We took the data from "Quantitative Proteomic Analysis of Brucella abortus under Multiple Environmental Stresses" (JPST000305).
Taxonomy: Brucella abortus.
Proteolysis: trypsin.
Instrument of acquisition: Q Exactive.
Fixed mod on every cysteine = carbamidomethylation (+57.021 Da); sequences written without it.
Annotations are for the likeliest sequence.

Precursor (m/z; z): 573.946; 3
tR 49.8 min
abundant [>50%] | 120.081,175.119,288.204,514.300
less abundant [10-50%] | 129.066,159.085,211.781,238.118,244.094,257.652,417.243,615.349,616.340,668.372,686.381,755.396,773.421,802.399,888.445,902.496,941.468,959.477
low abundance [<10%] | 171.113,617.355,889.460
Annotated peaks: {"y1": 175.119, "y2": 288.204, "y3": 417.243, "y4": 514.300, "y4^2": 257.652, "y5": 615.349, "y6": 686.381, "y7": 773.421, "y9": 959.477, "b2": 129.066, "y6-18": 668.372, "y7-18": 755.396, "y9-18": 941.468, "internal-NE": 244.094, "immonium F": 120.081}
Leading candidate: GAEFNEIDASATPELR (prob. 0.99)
Mods: none; Calculated monoisotopic mass: 1718.8111 Da; Matched intensity: 69%; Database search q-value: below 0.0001; Protein: Glutaredoxin (grxC, Q57B16); Position in protein: 26-41; Protein's organism: Brucella abortus